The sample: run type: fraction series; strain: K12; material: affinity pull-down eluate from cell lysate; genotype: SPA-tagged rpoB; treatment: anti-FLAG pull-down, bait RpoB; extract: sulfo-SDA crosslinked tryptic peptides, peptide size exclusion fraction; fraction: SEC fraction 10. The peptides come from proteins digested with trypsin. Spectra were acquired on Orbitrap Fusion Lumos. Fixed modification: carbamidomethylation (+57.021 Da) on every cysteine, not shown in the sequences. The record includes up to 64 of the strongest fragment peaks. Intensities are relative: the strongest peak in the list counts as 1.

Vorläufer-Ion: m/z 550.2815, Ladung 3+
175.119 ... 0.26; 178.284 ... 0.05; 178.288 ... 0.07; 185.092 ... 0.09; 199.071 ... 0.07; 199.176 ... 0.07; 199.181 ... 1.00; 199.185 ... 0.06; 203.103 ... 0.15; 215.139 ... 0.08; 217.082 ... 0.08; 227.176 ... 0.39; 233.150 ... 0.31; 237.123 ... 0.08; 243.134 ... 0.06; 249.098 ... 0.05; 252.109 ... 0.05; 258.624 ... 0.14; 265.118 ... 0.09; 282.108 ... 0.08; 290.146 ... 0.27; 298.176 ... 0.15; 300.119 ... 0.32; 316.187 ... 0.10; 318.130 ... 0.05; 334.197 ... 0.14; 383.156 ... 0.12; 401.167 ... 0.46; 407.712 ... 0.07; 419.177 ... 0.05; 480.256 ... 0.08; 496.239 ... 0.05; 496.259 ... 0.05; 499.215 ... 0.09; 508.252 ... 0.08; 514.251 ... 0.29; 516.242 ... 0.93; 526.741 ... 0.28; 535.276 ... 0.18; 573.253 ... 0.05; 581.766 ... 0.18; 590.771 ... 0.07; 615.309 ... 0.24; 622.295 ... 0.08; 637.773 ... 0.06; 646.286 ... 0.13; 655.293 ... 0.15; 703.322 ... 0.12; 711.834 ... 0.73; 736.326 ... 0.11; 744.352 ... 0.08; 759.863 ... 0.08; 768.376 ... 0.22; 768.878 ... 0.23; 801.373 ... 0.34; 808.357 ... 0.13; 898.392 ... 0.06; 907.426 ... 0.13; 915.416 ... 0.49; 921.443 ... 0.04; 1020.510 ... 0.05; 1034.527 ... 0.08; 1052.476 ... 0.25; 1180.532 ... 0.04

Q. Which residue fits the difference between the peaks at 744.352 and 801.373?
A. With a residue mass of 57.021, glycine (G) matches the gap of 57.021.

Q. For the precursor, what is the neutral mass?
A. The value is 1647.823 Da, the product of (m/z − 1.00728) and 3.

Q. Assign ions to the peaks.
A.
ion	m/z
y1 +R	175.119
y2 +D	290.146
y4 +PE	516.242
y4 2+	258.624
y5 +V	615.309
y6 +E	744.352
y7 +G	801.373
y8 +N	915.416
y9 +H	1052.476
y9 2+	526.741
y10 +Q	1180.532
y10 2+	590.771
y11 2+ +E	655.293
y12 2+ +L	711.834
y13 2+ +L	768.376
b2 +IL	227.176
b9	1034.527
y4-NH3	499.215
y8-NH3	898.392
y10-H2O 2+	581.766
y11-H2O 2+	646.286
y12-NH3 2+	703.322
y13-NH3 2+	759.863
a2	199.181
LE-CO internal	215.139
LE internal	243.134
HN internal	252.109
LEQH internal	508.252
y13 2+ isotope	768.878

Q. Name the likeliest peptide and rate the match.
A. {"ILLEQHNGEVPEDR": 0.99}

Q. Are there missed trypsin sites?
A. None.

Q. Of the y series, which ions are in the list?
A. y1, y2, y4, y5, y6, y7, y8, y9, y10, y11, y12 and y13.